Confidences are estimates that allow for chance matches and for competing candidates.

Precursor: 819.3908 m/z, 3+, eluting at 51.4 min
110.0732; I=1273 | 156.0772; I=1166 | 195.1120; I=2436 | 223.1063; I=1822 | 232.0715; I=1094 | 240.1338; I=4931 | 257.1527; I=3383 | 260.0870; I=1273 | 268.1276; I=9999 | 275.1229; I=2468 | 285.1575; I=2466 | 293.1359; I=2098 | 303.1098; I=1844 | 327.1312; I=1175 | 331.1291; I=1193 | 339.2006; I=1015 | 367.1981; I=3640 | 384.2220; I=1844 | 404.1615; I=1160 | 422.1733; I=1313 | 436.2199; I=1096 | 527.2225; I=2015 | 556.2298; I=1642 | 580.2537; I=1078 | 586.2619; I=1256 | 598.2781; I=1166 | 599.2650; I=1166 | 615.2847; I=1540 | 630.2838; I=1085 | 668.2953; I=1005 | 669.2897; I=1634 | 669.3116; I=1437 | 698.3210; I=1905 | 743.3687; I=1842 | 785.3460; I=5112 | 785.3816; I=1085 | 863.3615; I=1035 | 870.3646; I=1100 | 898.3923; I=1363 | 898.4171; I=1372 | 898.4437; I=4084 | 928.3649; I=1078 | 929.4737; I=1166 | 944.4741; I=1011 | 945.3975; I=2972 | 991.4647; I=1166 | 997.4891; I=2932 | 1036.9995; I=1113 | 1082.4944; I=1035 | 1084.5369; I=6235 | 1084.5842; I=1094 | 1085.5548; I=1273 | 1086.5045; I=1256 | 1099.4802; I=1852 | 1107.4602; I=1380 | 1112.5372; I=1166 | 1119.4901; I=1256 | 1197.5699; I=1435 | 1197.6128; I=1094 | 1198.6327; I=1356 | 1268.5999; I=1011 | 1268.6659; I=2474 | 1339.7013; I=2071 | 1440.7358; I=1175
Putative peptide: [Carbamidomethyl]-QVVC[Carbamidomethyl]AASDGATAALSVISYLEHH, 65%
Fragment assignments: 110.0732 -> Imm-H; 156.0772 -> y1; 232.0715 -> internal C[Carbamidomethyl]A; 260.0870 -> internal SDG; 268.1276 -> b2-NH3; 275.1229 -> y2-H2O; 285.1575 -> b2; 293.1359 -> y2; 303.1098 -> internal C[Carbamidomethyl]AA; 367.1981 -> b3-NH3; 384.2220 -> b3; 404.1615 -> y3-H2O; 422.1733 -> y3; 527.2225 -> b4-NH3; 615.2847 -> b5; 669.3116 -> b6-NH3; 698.3210 -> y5; 785.3460 -> y6; 870.3646 -> b8-H2O; 898.4437 -> y7; 928.3649 -> b9-NH3; 945.3975 -> b9; 997.4891 -> y8; 1036.9995 -> y20++; 1084.5369 -> y9; 1086.5045 -> y21++; 1099.4802 -> b11-H2O; 1197.6128 -> y10; 1268.6659 -> y11; 1339.7013 -> y12; 1440.7358 -> y13

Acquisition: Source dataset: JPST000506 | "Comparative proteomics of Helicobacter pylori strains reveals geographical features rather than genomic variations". Sample conditions: organism: Helicobacter pylori. Enzyme: trypsin.